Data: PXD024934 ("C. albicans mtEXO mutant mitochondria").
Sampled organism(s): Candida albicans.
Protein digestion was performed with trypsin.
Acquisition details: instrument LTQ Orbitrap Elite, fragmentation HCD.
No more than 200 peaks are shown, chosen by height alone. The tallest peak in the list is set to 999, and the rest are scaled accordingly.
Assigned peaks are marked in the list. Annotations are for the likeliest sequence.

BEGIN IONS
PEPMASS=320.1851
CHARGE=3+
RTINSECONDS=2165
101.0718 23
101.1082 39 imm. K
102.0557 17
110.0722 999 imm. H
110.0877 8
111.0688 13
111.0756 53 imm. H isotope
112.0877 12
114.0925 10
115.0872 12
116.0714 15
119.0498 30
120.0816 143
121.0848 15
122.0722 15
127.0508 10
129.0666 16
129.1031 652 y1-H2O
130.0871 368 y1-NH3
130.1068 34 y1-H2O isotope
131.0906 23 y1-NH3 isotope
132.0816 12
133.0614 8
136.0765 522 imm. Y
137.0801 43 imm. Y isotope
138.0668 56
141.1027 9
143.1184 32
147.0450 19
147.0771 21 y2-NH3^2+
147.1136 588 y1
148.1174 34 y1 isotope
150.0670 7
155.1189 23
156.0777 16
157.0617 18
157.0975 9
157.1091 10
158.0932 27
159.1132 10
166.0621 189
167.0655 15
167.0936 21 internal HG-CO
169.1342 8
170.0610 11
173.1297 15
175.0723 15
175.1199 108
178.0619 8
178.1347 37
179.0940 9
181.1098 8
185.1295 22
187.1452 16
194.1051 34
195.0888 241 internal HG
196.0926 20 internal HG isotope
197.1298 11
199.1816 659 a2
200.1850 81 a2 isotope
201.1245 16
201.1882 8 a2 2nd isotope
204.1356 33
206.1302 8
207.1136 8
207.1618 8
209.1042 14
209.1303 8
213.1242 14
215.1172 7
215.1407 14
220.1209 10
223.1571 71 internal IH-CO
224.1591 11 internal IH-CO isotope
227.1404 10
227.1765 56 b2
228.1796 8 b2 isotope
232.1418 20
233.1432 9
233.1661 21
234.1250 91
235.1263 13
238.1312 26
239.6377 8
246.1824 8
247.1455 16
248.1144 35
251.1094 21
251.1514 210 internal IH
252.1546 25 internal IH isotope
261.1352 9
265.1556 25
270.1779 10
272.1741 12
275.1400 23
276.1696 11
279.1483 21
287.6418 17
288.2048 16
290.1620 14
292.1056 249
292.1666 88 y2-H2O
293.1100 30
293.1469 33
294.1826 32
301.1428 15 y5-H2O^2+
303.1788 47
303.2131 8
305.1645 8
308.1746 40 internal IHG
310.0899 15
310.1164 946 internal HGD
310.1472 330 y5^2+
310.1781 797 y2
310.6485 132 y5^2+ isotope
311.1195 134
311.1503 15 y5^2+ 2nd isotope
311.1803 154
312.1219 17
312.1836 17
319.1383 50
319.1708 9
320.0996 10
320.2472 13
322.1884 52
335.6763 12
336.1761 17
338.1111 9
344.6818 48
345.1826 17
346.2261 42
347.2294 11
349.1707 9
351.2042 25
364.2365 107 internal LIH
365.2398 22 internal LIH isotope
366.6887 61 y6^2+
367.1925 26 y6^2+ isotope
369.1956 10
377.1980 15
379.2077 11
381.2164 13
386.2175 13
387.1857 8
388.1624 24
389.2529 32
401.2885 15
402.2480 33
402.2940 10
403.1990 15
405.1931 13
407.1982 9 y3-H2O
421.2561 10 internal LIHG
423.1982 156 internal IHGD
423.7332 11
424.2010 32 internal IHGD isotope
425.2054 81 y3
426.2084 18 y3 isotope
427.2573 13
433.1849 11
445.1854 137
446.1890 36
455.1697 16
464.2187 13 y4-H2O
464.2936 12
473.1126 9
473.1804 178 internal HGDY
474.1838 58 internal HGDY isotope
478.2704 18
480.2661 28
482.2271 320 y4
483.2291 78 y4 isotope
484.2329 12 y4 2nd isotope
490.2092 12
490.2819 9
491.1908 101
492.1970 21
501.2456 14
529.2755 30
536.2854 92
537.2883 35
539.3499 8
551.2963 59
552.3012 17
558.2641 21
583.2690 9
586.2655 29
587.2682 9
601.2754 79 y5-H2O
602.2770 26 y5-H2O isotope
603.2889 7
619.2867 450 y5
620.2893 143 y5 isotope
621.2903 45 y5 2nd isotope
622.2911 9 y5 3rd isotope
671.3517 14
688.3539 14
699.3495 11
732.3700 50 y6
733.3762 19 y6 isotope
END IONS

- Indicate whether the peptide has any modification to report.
  No, none to report.

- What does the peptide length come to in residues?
  It has 8 residues.

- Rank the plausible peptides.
  #1 LLIHGDYK 99%

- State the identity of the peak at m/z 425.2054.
  At m/z 425.2054 the ion is y3, which denotes the last 3 residues (DYK), charge 1+.

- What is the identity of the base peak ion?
  The peak at m/z 110.0722 is the ion imm. H, which here means the immonium ion of histidine.

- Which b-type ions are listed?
  b2.